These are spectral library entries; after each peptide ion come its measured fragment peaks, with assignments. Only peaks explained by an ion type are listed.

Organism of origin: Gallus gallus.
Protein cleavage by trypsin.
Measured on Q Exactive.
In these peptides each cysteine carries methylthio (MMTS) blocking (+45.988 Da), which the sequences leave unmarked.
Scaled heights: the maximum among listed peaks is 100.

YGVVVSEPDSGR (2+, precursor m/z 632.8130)
112.087 3 imm(R-NH3)
136.076 32 imm(Y)
171.148 21 VV-CO internal
193.097 5 a2+
199.144 16 VV internal
221.093 63 b2+
256.165 9 GVV internal
292.165 5 a3+
320.157 66 b3+
391.235 18 a4+
419.229 17 b4+
514.224 8 y5-NH3+
531.253 52 y5+
642.283 3 y6-H2O+
660.298 12 y6+
747.327 100 y7+
828.383 3 y8-H2O+
846.396 94 y8+
945.464 61 y9+
1101.553 10 y11+
Probability correct: 99%

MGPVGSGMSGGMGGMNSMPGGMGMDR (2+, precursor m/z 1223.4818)
127.087 2 GP-CO internal
155.082 3 GP internal
161.075 2 a2+
169.134 23 PV-CO internal
175.120 17 y1+
197.128 3 PV internal
254.149 7 GPV internal
286.123 15 b3+
290.145 5 y2+
311.169 5 GPVG internal
357.197 11 a4+
385.191 3 b4+
442.210 3 b5+
478.207 10 y4+
803.312 8 y8-NH3+
820.344 100 y8+
951.376 12 y9+
1038.403 13 y10+
1152.453 11 y11+
1397.531 30 y14+
1642.595 19 y17+
1729.642 25 y18+
Probability correct: 99%

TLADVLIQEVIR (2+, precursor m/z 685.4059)
101.072 18 imm(Q)
102.055 31 imm(E)
175.118 39 y1+
197.129 18 b2-H2O+
215.139 100 b2+
401.200 22 b4+
644.373 31 y5+
757.457 47 y6+
870.542 60 y7+
969.615 25 y8+
1084.637 35 y9+
1155.673 67 y10+
Probability correct: 99%

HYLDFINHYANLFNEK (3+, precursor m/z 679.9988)
110.072 100 imm(H)
120.081 29 imm(F)
136.076 28 imm(Y)
147.112 14 y1+
244.094 4 NE internal
258.140 11 y2-H2O+
273.135 21 a2+
301.129 23 b2+
376.186 4 LDF internal
390.197 8 y3+
396.209 6 b3-H2O+
520.752 9 b8++
529.241 6 b4+
537.267 5 y4+
568.282 4 y9++
602.287 5 b9++
637.803 4 b10++
676.314 11 b5+
694.823 15 b11++
746.392 4 y6-H2O+
751.367 6 b12++
764.390 4 y6+
789.399 5 b6+
835.431 13 y7+
869.434 4 y14++
903.431 16 b7+
998.494 10 y8+
1135.547 4 y9+
1249.593 3 y10+
Probability correct: 99%

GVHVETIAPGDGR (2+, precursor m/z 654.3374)
110.072 74 imm(H)
112.088 3 imm(R-NH3)
129.100 25 a2+
175.119 11 y1+
232.141 57 y2+
237.135 25 VH internal
266.162 3 a3+
276.145 33 b3-H2O+
294.156 100 b3+
393.224 22 b4+
484.215 11 y5-NH3+
494.274 3 a5+
501.242 31 y5+
522.267 10 b5+
555.256 3 y6-NH3+
572.279 29 y6+
576.294 33 y11++
605.306 5 b6-H2O+
623.314 8 b6+
685.363 19 y7+
718.390 6 b7-H2O+
736.398 3 b7+
786.411 40 y8+
807.439 5 b8+
897.441 12 y9-H2O+
915.453 94 y9+
996.511 3 y10-H2O+
1014.522 64 y10+
1151.585 3 y11+
Probability correct: 99%